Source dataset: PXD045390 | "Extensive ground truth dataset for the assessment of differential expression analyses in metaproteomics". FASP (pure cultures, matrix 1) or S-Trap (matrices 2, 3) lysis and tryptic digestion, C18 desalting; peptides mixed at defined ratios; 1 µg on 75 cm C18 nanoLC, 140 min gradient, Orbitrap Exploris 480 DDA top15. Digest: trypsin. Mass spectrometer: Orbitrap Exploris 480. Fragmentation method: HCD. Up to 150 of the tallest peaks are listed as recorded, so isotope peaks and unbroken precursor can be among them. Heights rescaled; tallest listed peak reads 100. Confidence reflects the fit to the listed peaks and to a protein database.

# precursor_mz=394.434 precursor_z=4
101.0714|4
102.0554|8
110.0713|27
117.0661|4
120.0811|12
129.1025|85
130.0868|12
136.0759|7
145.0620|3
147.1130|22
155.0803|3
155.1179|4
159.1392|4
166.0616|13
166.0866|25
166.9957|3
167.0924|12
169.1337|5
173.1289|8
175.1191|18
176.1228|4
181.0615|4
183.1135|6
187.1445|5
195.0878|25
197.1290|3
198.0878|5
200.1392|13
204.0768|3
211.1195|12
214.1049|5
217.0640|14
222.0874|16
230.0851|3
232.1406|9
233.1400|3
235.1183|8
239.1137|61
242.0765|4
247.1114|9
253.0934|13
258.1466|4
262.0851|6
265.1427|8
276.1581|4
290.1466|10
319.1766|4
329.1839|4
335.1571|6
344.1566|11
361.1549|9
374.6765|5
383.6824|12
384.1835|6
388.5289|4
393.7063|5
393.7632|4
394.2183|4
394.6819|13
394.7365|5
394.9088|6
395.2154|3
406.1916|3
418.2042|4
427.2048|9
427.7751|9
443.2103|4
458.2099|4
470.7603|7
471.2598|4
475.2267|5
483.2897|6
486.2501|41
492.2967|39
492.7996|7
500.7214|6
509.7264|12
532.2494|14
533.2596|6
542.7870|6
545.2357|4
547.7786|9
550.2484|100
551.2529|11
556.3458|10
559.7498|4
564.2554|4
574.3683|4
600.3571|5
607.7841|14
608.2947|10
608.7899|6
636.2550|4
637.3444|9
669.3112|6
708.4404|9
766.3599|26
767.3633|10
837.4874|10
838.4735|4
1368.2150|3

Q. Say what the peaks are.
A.
- 110.0713: Imm-H
- 766.3599: y8+
- 175.1191: y1+
- 532.2494: y6+
- 383.6824: y8++
- 509.7264: y10++
- 344.1566: y3-NH3+
- 767.3633: y8+ isotope
- 361.1549: b3+
- 232.1406: y2+
- 247.1114: b2+
- 102.0554: Imm-E
- 183.1135: b2-CH4SO+
- 669.3112: y7+
- 500.7214: y10-H2O++
- 335.1571: y7++
- 384.1835: y8++ isotope
- 475.2267: y5+
- 374.6765: y8-H2O++
- 418.2042: y4+
- 458.2099: b4+
- 443.2103: y9-H2O++
- 176.1228: y1+ isotope

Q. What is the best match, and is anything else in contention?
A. {"VM[Oxidation]NPVDHPHGGGEGR": "99%"}

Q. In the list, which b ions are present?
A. b2, b3 and b4.

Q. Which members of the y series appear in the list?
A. y1, y2, y4, y5, y6, y7, y8 and y10.